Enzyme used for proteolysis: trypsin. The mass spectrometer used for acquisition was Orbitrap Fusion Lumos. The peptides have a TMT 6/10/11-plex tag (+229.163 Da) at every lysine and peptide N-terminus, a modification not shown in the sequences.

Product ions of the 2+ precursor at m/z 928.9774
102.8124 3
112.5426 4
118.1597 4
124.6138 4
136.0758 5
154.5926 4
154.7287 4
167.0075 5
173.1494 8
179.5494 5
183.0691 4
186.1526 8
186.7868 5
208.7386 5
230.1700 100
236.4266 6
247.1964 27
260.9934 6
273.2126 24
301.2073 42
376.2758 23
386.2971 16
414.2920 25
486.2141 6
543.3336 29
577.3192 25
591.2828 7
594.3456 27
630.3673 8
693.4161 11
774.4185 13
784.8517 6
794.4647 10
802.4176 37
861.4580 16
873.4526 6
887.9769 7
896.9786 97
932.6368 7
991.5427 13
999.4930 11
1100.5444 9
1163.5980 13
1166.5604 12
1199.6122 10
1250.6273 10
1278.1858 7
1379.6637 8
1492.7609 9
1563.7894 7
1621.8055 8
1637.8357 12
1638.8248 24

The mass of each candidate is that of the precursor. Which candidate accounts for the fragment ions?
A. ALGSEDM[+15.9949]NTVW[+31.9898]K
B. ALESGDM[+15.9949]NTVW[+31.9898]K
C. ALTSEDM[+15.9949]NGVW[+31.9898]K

Answer B: ALESGDM[+15.9949]NTVW[+31.9898]K. A count of matched b and y ions gives 7 for A, 9 for B and 5 for C.

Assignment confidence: fairly high, 90%
Assigned peaks: 230.17 whole tag, 896.98 prec-CH4SO^2, 301.21 b1, 802.42 b6, 543.33 b3, 594.35 y2, 414.29 b2, 577.32 y2-NH3, 273.21 a1, 376.28 y1, 386.30 a2, 991.54 y6-CH4SO, 774.42 a6, 1163.60 y8-CH4SO, 693.42 y3, 999.49 b8-CH4SO, 1250.63 y9-CH4SO, 1199.61 b10-CH4SO, 794.46 y4, 1100.54 b9-CH4SO, 630.37 b4, 1379.66 y10-CH4SO